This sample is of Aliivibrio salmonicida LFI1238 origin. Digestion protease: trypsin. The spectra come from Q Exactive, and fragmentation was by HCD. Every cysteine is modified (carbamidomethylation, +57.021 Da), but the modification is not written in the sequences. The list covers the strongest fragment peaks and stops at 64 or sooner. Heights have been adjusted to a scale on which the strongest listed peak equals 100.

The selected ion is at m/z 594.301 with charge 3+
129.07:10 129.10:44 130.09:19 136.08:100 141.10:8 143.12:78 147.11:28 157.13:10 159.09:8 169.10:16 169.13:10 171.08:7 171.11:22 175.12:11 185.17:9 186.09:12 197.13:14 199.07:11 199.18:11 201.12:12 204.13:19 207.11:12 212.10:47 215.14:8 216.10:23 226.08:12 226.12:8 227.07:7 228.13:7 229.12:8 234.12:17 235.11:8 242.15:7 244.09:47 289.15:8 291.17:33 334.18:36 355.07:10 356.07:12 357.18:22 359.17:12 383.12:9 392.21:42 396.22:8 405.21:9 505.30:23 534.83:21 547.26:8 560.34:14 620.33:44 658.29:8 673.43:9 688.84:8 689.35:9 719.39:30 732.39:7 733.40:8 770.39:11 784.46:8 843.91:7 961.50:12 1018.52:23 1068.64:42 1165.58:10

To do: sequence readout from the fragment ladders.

Precursor (3+) at m/z 594.301: neutral mass 1779.881 Da.

y series read C-terminus first; origin at water plus a proton (19.018):
y1 147.11: +128.09 = K
y2 204.13: +57.02 = G
y3 291.17: +87.04 = S
y4 392.21: +101.04 = T
y5 505.30: +113.09 = L/I
y6 620.33: +115.03 = D
y7 719.39: +99.06 = V
y? 961.50: +242.11 = possibly E + L/I, or N + Q
y? 1018.52: +57.02 = G
y? 1165.58: +147.06 = F
Mass difference, last y ion to MH+: 615.31 = a gap that this step does not resolve

From a start of one proton (1.007), the b ions read from the N-terminal end:
b2 171.11: +170.10 = possibly A + V, or G + L/I
b3 334.18: +163.07 = Y
b4 405.21: +71.03 = A

b 405.21 plus y 1165.58 differs from the neutral mass plus two protons by 211.11 = possibly N + P

Reading, N- to C-terminus: <gap 170.10>YA<gap 211.11>FG<gap 242.11>VDLTSGK (unresolved stretches are given as masses). Each L may be isoleucine.

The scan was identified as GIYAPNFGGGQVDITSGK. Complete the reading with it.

170.10 = GI (calculated 170.106)
211.11 = PN (calculated 211.096)
242.11 = GGQ (calculated 242.102)
Its calculated mass is 1779.879 Da, and the precursor gives 1779.881.

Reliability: confident, 99%
Peak labels: imm Y (136.08), a2 (143.12), int PN (212.10), y6 (620.33), y1-H2O (129.10), y4 (392.21), b3 (334.18), y3 (291.17), y7 (719.39), y1 (147.11), y11 (1018.52), y5 (505.30), b2 (171.11), y1-NH3 (130.09), y2 (204.13), int AP (169.10), int IT-H2O (197.13), int DI-CO (201.12), int PNF (359.17), int YA-CO (207.11), int GQ (186.09), y10 (961.50), y12 (1165.58), b4 (405.21), y14^2 M+1 (689.35), y14^2 (688.84), int IT (215.14), int AP-CO (141.10), int YA (235.11), int DI (229.12), int QV (228.13)